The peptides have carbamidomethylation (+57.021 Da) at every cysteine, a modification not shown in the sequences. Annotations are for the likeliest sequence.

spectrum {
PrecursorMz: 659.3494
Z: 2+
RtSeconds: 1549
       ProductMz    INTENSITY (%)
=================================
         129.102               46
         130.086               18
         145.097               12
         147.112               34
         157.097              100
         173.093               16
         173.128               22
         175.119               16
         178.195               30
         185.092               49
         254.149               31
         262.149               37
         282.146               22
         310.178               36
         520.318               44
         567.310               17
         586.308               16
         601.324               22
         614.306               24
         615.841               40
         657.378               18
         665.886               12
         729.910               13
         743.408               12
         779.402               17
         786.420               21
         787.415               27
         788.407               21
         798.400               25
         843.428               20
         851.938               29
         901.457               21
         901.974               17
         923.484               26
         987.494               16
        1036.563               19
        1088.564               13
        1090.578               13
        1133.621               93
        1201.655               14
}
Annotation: 147.11 y1; 310.18 y2; 520.32 y4; 657.38 y5; 786.42 y6; 923.48 y7; 1036.56 y8; 1133.62 y9; 567.31 y9++; 615.84 y10++; 185.09 b2; 282.15 b3; 798.40 b7; 586.31 b10++; 129.10 y1-H2O; 130.09 y1-NH3; 157.10 a2; 254.15 a3; 614.31 internal PLHEH
Call: SPPLHEHPLYK
Est. probability: 99%
Also possible: none close
Theoretical neutral mass: 1316.6877 Da
Error: -2.6 ppm
Matched intensity: 63%
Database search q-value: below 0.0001
Organism: Homo sapiens
Order not fixed by the main ion series: P8-L9

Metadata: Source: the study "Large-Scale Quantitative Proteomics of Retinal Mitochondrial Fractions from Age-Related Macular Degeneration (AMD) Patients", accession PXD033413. Taxonomy: Homo sapiens. Conditions of this sample: material: retinal pigment epithelium, organelle-enriched fraction; clinical group: early AMD (Minnesota Grading System stage 2). Cleaved with trypsin. Acquired on Orbitrap Fusion Lumos.